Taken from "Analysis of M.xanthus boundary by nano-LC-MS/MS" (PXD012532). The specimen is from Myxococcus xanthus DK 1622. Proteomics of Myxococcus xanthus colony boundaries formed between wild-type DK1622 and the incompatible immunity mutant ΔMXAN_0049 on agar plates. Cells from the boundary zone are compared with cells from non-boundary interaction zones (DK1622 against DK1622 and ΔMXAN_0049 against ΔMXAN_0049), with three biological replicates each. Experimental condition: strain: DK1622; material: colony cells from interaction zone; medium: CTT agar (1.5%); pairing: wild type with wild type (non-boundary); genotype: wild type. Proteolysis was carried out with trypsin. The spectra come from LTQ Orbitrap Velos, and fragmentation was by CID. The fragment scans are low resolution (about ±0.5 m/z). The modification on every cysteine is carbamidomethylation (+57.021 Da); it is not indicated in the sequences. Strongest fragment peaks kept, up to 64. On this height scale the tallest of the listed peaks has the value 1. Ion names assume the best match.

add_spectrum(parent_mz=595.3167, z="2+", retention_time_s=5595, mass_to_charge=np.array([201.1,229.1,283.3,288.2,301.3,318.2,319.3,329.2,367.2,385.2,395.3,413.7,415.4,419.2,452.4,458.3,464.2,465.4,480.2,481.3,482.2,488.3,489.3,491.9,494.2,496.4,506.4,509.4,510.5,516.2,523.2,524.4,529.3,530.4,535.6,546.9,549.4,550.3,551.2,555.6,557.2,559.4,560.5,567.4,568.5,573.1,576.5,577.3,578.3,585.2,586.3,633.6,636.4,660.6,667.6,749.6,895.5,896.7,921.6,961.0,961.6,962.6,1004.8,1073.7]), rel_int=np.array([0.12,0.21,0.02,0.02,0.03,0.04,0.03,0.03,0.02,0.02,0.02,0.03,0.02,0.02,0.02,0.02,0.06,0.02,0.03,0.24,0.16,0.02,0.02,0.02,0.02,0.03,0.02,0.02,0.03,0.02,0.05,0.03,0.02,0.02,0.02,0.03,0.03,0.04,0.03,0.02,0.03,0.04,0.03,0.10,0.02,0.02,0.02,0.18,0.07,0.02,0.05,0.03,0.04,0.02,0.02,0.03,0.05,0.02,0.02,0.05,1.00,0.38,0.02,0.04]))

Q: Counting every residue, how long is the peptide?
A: 11 residues in total.

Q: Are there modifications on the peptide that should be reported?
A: Nope.

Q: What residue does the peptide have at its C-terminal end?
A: K (lysine).

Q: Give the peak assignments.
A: {"a2+": 201.1, "b2+": 229.1, "y4+": 452.4, "y9++": 481.3, "y5+": 523.2, "y6+": 636.4, "b6+": 667.6, "y7+": 749.6, "y9+": 961.6, "y9+ M+1": 962.6}

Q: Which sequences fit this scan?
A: PMPDILAAFSK (very high, 98%)

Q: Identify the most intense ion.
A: m/z 961.6 is y9+: the last 9 residues (PDILAAFSK), charge 1+.

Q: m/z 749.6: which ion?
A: m/z 749.6, ion y7+, the last 7 residues (ILAAFSK), charge 1+.

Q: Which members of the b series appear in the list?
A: b2 and b6.